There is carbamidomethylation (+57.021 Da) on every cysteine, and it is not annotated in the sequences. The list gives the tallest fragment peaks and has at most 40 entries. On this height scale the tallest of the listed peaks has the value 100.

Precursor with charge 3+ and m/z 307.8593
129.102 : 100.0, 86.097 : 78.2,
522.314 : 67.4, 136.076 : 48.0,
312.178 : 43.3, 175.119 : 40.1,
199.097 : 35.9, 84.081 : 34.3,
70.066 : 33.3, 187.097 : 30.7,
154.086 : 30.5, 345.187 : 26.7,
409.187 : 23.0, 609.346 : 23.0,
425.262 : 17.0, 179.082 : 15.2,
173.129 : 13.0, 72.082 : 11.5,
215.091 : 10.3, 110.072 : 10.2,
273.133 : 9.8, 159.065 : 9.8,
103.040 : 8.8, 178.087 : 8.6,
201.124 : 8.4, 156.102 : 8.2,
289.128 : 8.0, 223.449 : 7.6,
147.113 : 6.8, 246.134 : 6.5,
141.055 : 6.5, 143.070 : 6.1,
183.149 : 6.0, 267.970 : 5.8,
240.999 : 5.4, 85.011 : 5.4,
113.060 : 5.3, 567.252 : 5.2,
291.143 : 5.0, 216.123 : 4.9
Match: AKLSPIHR, probability 95%
PTMs: none
Elemental formula: C41H72N14O10
Calculated monoisotopic mass: 920.5556 Da
Mass error: +0.5 ppm
Share of listed intensity explained: 42%
Bond coverage: 5 of 7
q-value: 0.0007
Source protein: Coatomer subunit alpha (COP1, P53622)
Residues: 1075-1082
Organism: Saccharomyces cerevisiae
Fragment annotation: imm. P at 70.066, imm. K-NH3 at 84.081, imm. L/I at 86.097, imm. H at 110.072, y1 at 175.119, y2 at 312.178, y3 at 425.262, y4 at 522.314, y5 at 609.346

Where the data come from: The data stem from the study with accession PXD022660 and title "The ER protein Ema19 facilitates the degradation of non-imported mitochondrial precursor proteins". Species listed for the study: Chlamydomonas reinhardtii and Saccharomyces cerevisiae. Proteolysis was carried out with trypsin. Instrument | Q Exactive HF. Fragment m/z values are singly charged equivalents where a charge could be assigned, and as recorded otherwise.